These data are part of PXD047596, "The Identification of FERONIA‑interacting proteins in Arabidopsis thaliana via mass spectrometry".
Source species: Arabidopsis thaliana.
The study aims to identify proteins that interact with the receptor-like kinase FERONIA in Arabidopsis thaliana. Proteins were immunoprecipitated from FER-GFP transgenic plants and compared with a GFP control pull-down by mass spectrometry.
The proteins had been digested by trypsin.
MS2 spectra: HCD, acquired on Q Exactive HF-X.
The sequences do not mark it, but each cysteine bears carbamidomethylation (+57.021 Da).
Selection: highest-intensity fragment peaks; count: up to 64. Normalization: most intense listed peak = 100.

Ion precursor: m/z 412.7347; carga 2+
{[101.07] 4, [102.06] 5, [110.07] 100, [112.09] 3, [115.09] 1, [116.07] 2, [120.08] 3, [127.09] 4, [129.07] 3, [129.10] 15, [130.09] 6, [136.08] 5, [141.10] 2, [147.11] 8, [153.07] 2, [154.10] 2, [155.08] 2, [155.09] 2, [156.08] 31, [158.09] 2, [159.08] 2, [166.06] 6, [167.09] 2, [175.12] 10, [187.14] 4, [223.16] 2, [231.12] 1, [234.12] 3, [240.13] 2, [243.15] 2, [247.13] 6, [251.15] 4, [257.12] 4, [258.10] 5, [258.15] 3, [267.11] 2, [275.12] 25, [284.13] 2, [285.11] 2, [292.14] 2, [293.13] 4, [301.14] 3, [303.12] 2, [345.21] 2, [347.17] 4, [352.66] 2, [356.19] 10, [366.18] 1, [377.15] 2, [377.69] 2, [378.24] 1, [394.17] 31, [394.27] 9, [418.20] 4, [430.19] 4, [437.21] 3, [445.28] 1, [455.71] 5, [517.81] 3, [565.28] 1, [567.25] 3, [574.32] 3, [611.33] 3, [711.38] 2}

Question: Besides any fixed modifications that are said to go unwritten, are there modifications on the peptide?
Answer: No, there is none to report.

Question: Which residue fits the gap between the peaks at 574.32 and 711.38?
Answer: Gap: 137.06 | Match: histidine (H) | Residue mass: 137.06

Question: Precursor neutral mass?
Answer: 823.455 Da, found by subtracting 1.00728 from the m/z and multiplying the difference by 2.

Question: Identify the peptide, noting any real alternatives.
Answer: IHEGIQK
Chance of being right: 95%

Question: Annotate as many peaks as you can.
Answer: 110.07 (immonium H) | 129.10 (y1-H2O) | 356.19 (y6 2+) | 147.11 (y1) | 130.09 (y1-NH3) | 102.06 (immonium E) | 251.15 (b2) | 101.07 (immonium Q) | 574.32 (y5) | 437.21 (b4) | 258.15 (y2-NH3) | 711.38 (y6) | 223.16 (a2) | 445.28 (y4)

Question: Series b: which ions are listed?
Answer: b2 and b4.

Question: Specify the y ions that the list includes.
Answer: y1, y4, y5 and y6.

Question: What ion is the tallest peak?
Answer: m/z 110.07 is labelled immonium H, which refers to the immonium ion of histidine.

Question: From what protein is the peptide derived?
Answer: Long chain acyl-CoA synthetase 1 (LACS1, O22898), residues 326 to 332 (other genes whose proteins hold it: 4).